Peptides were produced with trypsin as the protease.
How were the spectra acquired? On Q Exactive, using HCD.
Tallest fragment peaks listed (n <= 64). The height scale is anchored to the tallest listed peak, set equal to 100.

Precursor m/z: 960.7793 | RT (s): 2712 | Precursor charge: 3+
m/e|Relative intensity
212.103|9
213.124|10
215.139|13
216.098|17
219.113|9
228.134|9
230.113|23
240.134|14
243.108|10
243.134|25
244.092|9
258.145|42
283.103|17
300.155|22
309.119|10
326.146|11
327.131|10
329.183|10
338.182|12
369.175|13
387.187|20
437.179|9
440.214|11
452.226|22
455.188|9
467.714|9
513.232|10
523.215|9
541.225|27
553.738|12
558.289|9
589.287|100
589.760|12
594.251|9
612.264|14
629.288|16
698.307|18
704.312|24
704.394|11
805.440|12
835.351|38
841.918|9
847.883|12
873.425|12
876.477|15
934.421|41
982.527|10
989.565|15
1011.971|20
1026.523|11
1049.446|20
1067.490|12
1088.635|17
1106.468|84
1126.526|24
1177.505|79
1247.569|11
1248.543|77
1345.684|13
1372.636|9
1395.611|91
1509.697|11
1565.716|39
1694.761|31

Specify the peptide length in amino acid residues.
The peptide is 27 residues long.

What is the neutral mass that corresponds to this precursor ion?
Multiplying (m/z − 1.00728) by 3 gives a neutral mass of 2879.316 Da.

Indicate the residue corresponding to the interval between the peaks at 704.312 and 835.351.
The interval measures 131.039 and matches methionine (M), residue mass 131.040.

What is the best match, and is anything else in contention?
SGLEGNATQTNIEGIFAAGDVMDHNYR
Confidence: 0.99
Alternatives: none

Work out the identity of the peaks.
212.103: int TQ-H2O; 215.139: int LE-CO; 216.098: int TN; 219.113: int FA; 228.134: int NI; 230.113: int TQ; 240.134: b3-H2O+; 243.108: int GNA; 243.134: int LE; 244.092: int AGD; 258.145: b3+; 300.155: int GLE; 329.183: int TNI; 338.182: y2+; 369.175: b4-H2O+; 387.187: b4+; 452.226: y3+; 467.714: y7++; 541.225: b6-NH3+; 553.738: y9++; 589.287: y4+; 612.264: b7-NH3+; 629.288: b7+; 698.307: y12++; 704.312: y5+; 835.351: y6+; 847.883: y15++; 934.421: y7+; 1011.971: y18++; 1049.446: y8+; 1067.490: y19-NH3++; 1106.468: y9+; 1126.526: y20++; 1177.505: y10+; 1247.569: y23++; 1248.543: y11+; 1372.636: b14+; 1395.611: y12+; 1565.716: y14+; 1694.761: y15+

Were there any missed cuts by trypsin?
Missed sites: 0.

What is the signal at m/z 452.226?
Peak m/z 452.226 -> y3+: the last 3 residues (NYR), charge 1+.

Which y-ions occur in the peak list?
y2, y3, y4, y5, y6, y7, y8, y9, y10, y11, y12, y14, y15, y18, y20 and y23.

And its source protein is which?
Thioredoxin reductase (trxB, B6ENM9), residues 267 to 293.